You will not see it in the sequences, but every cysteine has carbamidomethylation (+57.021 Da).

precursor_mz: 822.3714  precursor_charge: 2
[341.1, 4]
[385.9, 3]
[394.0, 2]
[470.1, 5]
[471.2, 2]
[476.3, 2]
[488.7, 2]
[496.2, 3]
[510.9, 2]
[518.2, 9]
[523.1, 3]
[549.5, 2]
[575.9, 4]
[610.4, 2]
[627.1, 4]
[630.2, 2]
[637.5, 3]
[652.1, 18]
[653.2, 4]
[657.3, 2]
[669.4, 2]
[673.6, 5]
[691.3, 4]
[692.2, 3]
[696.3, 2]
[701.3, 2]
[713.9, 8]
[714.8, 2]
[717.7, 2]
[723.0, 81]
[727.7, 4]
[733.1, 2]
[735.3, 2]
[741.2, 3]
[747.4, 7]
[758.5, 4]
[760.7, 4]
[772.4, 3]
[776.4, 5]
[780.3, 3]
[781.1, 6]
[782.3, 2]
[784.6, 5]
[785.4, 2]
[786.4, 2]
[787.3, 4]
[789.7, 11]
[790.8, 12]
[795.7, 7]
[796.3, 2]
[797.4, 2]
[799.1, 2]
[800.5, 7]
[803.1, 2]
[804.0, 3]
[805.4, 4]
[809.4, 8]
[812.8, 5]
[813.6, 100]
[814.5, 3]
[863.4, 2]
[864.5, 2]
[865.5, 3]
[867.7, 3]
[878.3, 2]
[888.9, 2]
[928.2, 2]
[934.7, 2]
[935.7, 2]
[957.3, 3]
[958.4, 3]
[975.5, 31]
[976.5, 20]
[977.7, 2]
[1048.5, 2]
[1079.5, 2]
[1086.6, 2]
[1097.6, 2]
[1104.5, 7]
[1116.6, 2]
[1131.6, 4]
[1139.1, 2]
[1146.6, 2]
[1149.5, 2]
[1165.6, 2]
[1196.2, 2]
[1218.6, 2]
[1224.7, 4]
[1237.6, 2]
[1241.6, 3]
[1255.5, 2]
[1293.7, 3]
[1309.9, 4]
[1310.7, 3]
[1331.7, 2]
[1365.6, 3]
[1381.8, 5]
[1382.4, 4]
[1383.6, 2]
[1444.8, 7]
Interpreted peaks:
m/z 518.2: y4
m/z 523.1: b5-NH3
m/z 652.1: b6-NH3
m/z 653.2: b6-NH3 M+1
m/z 713.9: y12-H2O^2+
m/z 723.0: y12^2+
m/z 747.4: y6
m/z 813.6: precursor-H2O^2+
m/z 958.4: y8-NH3
m/z 975.5: y8
m/z 976.5: y8 M+1
m/z 1104.5: y9
m/z 1218.6: y10
m/z 1241.6: b11
m/z 1444.8: y12
Top candidate: QAPENEPMTQDQQK
Conf.: 99%
Chemical formula: C66H106N20O27S | Theoretical neutral mass: 1642.7257 Da | Mass error: +1.5 ppm | Share of listed intensity explained: 54% | Cleavages seen: 7 of 13 | Organism: Ceratopteris richardii | Neutral mass: 1642.728 Da

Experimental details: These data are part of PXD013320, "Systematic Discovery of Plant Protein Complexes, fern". The sample under study is from Ceratopteris richardii. The sample: run type: fraction series; material: frond extract; extract: native extract, size exclusion chromatography. Protease used: trypsin. Measured on Orbitrap Fusion. Low-resolution MS/MS; allow 0.5 m/z on fragment masses.